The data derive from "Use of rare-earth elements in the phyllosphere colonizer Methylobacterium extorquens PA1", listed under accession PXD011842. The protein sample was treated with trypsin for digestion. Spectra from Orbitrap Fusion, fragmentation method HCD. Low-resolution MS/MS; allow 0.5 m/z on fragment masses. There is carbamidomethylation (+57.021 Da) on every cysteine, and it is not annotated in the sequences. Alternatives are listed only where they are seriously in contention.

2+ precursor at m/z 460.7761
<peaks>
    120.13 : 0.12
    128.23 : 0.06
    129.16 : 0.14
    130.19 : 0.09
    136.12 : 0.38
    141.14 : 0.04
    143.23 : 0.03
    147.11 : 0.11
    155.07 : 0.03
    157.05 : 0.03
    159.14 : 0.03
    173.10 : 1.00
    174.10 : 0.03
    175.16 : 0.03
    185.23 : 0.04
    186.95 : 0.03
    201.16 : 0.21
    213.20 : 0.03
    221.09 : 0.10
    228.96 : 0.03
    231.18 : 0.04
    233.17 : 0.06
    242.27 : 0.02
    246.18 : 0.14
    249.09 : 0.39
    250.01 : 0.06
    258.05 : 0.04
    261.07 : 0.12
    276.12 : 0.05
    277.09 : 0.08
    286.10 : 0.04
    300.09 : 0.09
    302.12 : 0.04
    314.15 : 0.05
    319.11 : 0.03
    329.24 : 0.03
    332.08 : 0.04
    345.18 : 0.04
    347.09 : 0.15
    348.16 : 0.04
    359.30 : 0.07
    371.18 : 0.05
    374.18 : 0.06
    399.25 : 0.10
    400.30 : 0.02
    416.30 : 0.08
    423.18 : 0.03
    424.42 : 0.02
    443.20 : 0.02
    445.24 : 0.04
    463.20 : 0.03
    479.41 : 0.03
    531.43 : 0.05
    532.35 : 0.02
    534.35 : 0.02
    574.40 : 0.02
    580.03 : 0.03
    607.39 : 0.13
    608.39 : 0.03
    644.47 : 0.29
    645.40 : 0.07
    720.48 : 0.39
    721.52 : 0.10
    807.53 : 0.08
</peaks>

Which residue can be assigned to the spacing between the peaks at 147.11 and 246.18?
The separation is 99.07, consistent with valine (V) at residue mass 99.07.

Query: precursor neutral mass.
919.538 Da; that is (m/z − 1.00728) times 2.

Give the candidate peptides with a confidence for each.
LYLDAVVK 99%

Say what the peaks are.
{"147.11": "y1", "246.18": "y2", "345.18": "y3", "416.30": "y4", "644.47": "y6", "807.53": "y7", "277.09": "b2", "129.16": "y1-H2O", "399.25": "y4-NH3", "249.09": "a2", "136.12": "imm. Y", "400.30": "y4-NH3 isotope", "645.40": "y6 isotope"}